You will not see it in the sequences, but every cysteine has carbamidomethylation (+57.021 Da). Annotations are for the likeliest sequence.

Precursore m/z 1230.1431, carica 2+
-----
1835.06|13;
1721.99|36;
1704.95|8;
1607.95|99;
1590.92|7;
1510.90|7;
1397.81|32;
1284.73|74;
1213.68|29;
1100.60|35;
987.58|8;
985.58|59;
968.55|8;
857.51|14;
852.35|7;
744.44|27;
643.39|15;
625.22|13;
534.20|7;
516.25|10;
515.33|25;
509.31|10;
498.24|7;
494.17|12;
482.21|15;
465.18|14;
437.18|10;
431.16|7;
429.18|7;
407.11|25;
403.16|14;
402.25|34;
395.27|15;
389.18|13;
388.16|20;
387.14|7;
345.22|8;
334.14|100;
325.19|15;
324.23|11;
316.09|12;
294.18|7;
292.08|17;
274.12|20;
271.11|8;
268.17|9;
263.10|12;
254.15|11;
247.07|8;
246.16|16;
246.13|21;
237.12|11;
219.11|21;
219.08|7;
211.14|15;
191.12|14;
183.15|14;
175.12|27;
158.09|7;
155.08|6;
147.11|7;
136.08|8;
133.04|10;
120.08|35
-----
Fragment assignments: 175.12 -> y1 +R, 246.16 -> y2 +A, 345.22 -> y3 +V, 402.25 -> y4 +G, 515.33 -> y5 +L, 643.39 -> y6 +Q, 744.44 -> y7 +T, 857.51 -> y8 +L, 985.58 -> y9 +Q, 1100.60 -> y10 +D, 1213.68 -> y11 +L, 1284.73 -> y12 +A, 1397.81 -> y13 +L, 1510.90 -> y14 +L, 1607.95 -> y15 +P, 1721.99 -> y16 +N, 1835.06 -> y17 +I, 219.11 -> b2 +AF, 334.14 -> b3 +D, 465.18 -> b4 +M, 625.22 -> b5 +C, 852.35 -> b7 +IN, 158.09 -> y1-NH3, 968.55 -> y9-NH3, 1590.92 -> y15-NH3, 1704.95 -> y16-NH3, 191.12 -> a2, 437.18 -> a4, 183.15 -> internal PL-CO, 211.14 -> internal PL, 219.08 -> internal DM-CO, 246.13 -> internal CI-CO, 247.07 -> internal DM, 263.10 -> internal FD, 274.12 -> internal CI, 292.08 -> internal MC, 324.23 -> internal PLL, 325.19 -> internal INP, 388.16 -> internal CIN, 395.27 -> internal PLLA, 407.11 -> internal DMC, 120.08 -> F immonium, 133.04 -> C(cam) immonium
Best hit: AFDMCINPLLALDQLTQLGVAR
Chance of being right: 99%
PTMs: only the fixed ones | Calculated monoisotopic mass: 2458.2712 Da | Explained intensity: 84% | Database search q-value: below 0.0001 | Source protein: PF03932 family protein CutC (cutC, B4ETN7) | Protein's organism: Proteus mirabilis | Observed mass: 2458.272 Da | Residues the ladder does not order: A1-F2

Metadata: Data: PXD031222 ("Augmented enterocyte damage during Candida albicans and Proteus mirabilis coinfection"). The study covers Candida albicans and Proteus mirabilis HI4320. Experimental condition: strain: HI4320; medium: KBM cell culture medium; treatment: none (unconditioned medium); time: 5 h. The proteins had been digested by trypsin. Mass spectrometer: Q Exactive HF.